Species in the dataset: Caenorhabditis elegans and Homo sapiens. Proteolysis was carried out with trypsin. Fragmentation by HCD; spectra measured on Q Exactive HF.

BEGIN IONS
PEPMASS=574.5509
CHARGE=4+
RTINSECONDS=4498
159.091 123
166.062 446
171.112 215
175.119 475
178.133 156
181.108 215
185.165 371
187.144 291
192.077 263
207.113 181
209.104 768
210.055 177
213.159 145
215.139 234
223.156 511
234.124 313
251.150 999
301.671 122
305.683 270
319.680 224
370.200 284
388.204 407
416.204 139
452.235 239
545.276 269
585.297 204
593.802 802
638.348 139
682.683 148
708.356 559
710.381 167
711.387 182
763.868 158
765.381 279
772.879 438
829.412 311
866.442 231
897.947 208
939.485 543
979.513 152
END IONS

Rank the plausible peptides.
LHHLHLEGATPWTAEGVRDR, very strong

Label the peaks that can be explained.
175.12 y1
301.67 y5(2+)
452.24 y8(2+)
545.28 y9(2+)
593.80 y10(2+)
708.36 y13(2+)
772.88 y14(2+)
829.41 y15(2+)
897.95 y16(2+)
251.15 b2
638.35 b5
319.68 b5(2+)
763.87 y14-H2O(2+)
370.20 b3-H2O
223.16 a2
159.09 immonium W

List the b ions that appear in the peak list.
b2 and b5.

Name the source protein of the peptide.
Acetyl-CoA hydrolase (acer-1, Q18599, Caenorhabditis elegans), residues 86 to 105.